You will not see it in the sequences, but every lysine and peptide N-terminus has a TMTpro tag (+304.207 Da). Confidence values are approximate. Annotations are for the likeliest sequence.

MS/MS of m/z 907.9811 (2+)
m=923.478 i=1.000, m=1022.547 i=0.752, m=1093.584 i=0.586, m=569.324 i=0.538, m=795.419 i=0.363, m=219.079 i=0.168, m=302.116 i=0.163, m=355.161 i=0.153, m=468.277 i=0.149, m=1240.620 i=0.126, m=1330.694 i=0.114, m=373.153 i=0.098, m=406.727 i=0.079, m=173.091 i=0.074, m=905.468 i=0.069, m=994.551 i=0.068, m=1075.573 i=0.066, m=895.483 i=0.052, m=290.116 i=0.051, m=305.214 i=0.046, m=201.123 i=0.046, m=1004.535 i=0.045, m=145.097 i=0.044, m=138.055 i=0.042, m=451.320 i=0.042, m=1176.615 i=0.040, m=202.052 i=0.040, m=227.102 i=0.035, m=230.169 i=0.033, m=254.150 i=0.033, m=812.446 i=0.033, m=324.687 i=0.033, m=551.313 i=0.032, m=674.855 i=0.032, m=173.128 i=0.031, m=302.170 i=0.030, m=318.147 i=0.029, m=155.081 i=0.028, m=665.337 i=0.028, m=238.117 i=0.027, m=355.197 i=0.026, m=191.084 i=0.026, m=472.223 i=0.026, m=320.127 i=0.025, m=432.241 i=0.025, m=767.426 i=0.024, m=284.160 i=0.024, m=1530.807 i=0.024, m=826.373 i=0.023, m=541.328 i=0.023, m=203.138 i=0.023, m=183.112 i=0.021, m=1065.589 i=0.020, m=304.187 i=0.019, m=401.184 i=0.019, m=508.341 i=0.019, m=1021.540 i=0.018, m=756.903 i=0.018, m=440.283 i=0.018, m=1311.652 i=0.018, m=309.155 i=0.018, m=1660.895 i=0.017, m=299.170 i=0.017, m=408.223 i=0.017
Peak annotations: 923.478: b(5), 1022.547: b(6), 1093.584: b(7), 569.324: b(2), 795.419: b(4), 219.079: int. AM[Oxidation], 302.116: int. M[Oxidation]AT-H2O, 355.161: int. PEQ, 468.277: b(1), 1240.620: b(8), 173.091: int. AT, 905.468: b(5)-H2O, 994.551: a(6), 1075.573: b(7)-H2O, 895.483: a(5), 290.116: int. AM[Oxidation]A, 305.214: intact tag, 201.123: int. TV, 1004.535: b(6)-H2O, 145.097: int. AT-CO, 1176.615: b(8)-CH4SO, 227.102: int. PE, 551.313: b(2)-H2O, 173.128: int. TV-CO, 302.170: int. TVT, 318.147: int. VAM[Oxidation], 155.081: int. AT-H2O, 191.084: int. AM[Oxidation]-CO, 320.127: int. M[Oxidation]AT, 767.426: a(4), 284.160: int. TVT-H2O, 541.328: a(2), 203.138: y(2), 183.112: int. TV-H2O, 1065.589: a(7), 304.187: y(3), 440.283: a(1), 1311.652: b(9), 299.170: int. QVA
Rank 1: YTPEQVAM[Oxidation]ATVTAL
Assignment confidence: confident, 99%
Runners-up: n/a
Modified residues: oxidation on M8
Theoretical neutral mass: 1813.9456 Da
Precursor error: +1.1 ppm
Share of listed intensity explained: 85%
Cleavages seen: 10 of 13
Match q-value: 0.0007
Stretches of unproven order: P3-E4, T10-V11, A13-L14

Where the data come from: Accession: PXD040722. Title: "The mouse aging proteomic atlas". This sample is of Mus musculus origin. Proteins were digested with trypsin. Measurements were performed with Orbitrap Fusion Lumos as the instrument.